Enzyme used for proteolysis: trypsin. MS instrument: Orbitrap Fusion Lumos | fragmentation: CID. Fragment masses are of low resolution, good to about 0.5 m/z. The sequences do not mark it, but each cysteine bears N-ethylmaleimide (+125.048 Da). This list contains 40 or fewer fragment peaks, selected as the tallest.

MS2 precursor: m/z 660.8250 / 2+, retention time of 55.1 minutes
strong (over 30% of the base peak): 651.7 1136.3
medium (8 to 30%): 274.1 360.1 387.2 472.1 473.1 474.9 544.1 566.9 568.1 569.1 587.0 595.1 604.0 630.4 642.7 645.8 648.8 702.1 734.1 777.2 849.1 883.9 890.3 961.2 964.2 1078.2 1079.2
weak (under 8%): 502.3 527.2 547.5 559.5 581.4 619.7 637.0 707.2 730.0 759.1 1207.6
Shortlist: {"LAGDDFDEAIVR": 0.99}
Modifications: none
Formula: C57H89N15O21
Calculated monoisotopic mass: 1319.6357 Da
Explained intensity: 51%
Precursor neutral mass: 1319.635 Da
Order taken from the database: G3-D4, E8-A9, V11-R12
Peak identities:
274.1: y2
387.2: y3
472.1: b5
559.5: y10-18^2+
587.0: y5
595.1: y11-18^2+
604.0: y11^2+
651.7: parent-18^2+
702.1: y6
734.1: b7
849.1: y7
964.2: y8
1136.3: y10